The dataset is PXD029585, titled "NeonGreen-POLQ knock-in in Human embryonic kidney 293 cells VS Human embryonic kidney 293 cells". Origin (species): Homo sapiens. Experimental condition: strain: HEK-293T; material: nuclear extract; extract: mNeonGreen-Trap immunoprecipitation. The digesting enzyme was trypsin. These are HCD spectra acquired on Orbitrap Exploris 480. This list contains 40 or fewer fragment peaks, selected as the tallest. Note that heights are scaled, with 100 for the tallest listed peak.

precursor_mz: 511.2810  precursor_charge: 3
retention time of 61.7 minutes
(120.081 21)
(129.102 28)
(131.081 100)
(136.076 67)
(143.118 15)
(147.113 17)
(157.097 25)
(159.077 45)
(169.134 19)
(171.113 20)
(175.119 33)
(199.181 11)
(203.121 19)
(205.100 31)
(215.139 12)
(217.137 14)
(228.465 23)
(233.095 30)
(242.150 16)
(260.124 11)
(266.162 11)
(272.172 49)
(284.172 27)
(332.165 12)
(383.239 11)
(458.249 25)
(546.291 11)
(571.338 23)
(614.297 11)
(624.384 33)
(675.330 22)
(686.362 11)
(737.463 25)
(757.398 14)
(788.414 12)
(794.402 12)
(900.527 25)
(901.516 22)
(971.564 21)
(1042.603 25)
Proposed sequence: SATMVAAYLIQVHK
Match probability: 0.99
Mods: none; Calculated mass: 1530.8228 Da; Precursor mass error: -1.1 ppm; Matched intensity: 63%; Bond coverage: 11 of 13; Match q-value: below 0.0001; Species: Homo sapiens; Precursor neutral mass: 1530.821 Da; Residues whose order the peaks leave open: S1-A2, I10-Q11
Annotated peaks: {"147.113": "y(1)", "284.172": "y(2)", "383.239": "y(3)", "624.384": "y(5)", "737.463": "y(6)", "900.527": "y(7)", "971.564": "y(8)", "1042.603": "y(9)", "571.338": "y(10)++", "159.077": "b(2)", "260.124": "b(3)", "129.102": "y(1)-H2O", "266.162": "y(2)-H2O", "614.297": "b(7)-H2O", "131.081": "a(2)", "143.118": "VA-CO internal", "171.113": "VA internal", "205.100": "TM-CO internal", "233.095": "TM internal", "242.150": "IQ internal", "332.165": "TMV internal", "136.076": "Imm-Y"}